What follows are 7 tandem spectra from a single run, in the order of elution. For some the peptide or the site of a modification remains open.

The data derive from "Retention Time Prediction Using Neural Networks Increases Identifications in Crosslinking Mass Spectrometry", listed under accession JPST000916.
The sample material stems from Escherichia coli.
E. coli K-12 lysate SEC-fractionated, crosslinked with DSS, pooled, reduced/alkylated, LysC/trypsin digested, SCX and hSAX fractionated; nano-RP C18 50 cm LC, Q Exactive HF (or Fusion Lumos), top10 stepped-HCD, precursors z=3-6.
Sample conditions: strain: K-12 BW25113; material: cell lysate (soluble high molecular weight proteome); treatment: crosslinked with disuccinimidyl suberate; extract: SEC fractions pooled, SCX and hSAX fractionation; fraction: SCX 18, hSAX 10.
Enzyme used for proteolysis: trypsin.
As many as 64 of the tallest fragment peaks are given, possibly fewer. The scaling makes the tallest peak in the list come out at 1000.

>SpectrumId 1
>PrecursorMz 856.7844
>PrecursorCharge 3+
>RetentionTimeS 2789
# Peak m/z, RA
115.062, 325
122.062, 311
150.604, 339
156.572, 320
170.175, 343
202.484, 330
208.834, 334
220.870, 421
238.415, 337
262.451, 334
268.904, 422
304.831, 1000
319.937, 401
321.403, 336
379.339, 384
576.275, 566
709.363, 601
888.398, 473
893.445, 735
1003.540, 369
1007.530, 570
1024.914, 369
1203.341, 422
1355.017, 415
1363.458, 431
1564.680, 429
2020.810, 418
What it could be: unknown
Neutral mass: 2567.331 Da

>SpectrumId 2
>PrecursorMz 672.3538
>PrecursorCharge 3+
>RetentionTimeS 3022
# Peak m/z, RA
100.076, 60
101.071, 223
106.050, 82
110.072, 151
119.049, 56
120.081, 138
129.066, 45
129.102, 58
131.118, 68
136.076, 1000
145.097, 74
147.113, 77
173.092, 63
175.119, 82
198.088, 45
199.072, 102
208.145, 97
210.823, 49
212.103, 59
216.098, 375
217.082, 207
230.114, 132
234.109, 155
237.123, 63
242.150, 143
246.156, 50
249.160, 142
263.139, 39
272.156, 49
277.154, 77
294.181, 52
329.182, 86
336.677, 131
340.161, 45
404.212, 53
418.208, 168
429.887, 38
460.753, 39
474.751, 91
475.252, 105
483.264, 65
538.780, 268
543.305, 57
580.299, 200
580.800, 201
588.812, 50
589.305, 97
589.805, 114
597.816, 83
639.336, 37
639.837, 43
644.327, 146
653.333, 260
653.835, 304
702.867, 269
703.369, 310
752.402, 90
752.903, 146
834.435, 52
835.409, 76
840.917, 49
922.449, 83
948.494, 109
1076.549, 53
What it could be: no reliable match
Neutral mass: 2014.040 Da

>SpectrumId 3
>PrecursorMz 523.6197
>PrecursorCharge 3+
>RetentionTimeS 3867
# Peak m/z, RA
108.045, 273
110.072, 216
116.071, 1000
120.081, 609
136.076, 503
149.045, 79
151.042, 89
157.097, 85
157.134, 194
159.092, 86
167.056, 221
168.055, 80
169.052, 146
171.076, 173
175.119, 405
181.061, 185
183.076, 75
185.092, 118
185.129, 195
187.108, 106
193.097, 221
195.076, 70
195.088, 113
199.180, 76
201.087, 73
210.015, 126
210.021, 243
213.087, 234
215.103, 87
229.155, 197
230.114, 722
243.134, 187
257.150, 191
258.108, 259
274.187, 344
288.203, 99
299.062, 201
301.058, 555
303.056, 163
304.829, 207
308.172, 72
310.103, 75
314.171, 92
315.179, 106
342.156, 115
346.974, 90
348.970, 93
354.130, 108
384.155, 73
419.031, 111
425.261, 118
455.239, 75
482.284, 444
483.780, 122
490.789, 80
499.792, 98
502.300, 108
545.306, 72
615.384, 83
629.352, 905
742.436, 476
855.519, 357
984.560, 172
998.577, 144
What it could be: unknown
Neutral mass: 1567.837 Da

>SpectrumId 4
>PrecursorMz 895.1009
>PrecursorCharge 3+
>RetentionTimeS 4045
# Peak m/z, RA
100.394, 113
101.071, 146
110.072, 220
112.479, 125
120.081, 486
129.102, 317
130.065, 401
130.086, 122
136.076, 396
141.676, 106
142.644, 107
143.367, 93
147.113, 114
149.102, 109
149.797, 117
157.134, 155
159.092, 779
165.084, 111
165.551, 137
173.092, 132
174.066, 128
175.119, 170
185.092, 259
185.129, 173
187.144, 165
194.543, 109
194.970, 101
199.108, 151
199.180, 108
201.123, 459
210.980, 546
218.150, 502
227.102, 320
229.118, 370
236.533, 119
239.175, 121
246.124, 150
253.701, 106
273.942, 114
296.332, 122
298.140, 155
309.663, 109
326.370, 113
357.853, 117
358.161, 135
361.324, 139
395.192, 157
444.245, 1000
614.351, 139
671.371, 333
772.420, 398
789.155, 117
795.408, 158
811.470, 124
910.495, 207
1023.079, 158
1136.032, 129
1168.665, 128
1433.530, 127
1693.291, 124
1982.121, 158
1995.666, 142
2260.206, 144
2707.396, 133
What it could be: {"EVTTAEAYSWTQGSWTLTGGLPEAK": "90%"}
Bonds covered: 7 of 24
Source protein: Carbamoyl phosphate synthase small chain (carA, P0A6F2)
Position in protein: 161-185
Neutral mass: 2682.281 Da
Order taken from the database: E1-V2, T3-L17, G20-L21, P22-E23
Annotation:
ion	m/z
y1	147.113
y2	218.150
y4	444.245
y6	614.351
y7	671.371
y8	772.420
b2	229.118
y1-H2O	129.102
y1-NH3	130.086
a2	201.123
int PEA	298.140
Imm-Q	101.071
Imm-Y	136.076
Imm-W	159.092

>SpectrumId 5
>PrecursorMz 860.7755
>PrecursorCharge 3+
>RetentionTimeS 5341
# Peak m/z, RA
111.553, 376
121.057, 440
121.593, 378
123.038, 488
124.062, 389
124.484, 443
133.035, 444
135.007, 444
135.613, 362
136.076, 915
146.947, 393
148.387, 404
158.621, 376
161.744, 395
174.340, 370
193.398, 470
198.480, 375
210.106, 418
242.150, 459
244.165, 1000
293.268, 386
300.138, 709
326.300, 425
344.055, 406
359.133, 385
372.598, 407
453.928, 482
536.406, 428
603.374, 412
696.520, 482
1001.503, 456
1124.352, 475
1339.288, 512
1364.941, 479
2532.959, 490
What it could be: no peptide assigned
Neutral mass: 2579.305 Da

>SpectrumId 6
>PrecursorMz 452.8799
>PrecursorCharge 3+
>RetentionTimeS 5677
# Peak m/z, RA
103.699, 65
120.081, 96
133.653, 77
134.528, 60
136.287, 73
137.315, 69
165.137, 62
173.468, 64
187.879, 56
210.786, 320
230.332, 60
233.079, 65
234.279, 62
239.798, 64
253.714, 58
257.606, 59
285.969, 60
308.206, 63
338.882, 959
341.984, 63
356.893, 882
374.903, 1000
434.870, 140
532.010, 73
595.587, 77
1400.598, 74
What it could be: no confident match
Neutral mass: 1355.618 Da

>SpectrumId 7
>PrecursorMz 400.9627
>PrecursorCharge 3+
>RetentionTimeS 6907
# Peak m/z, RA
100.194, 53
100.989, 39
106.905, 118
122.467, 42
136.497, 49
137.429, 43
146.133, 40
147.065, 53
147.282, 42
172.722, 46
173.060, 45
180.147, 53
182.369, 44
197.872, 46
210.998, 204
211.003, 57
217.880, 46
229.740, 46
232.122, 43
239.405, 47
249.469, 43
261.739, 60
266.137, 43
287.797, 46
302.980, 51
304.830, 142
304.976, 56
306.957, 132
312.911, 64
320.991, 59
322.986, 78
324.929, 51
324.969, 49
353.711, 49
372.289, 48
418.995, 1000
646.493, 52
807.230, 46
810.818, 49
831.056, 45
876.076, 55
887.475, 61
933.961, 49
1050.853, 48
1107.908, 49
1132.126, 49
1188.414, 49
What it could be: no peptide assigned
Neutral mass: 1199.866 Da